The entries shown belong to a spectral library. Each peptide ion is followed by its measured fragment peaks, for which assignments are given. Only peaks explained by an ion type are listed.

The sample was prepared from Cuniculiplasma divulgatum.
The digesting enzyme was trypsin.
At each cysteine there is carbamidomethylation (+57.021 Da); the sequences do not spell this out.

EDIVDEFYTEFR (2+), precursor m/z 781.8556
120.078,0.062 (immonium F)
245.076,0.039 (b2+)
358.159,0.047 (b3+)
552.277,0.041 (y4+)
715.337,0.044 (y5+)
862.411,0.078 (y6+)
1106.489,0.214 (y8+)
1205.558,0.065 (y9+)
1318.620,0.028 (y10+)
1562.705,1.000 (p+)
Conf.: near certain, 99%

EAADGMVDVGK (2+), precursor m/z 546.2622
201.084,0.046 (b2+)
204.132,0.145 (y2+)
303.201,0.106 (y3+)
369.138,0.035 (b4-H2O+)
418.229,0.190 (y4+)
426.160,0.094 (b5-H2O+)
517.297,0.189 (y5+)
820.391,0.165 (y8+)
891.430,0.130 (y9+)
1091.505,1.000 (p+)
Conf.: very likely, 90%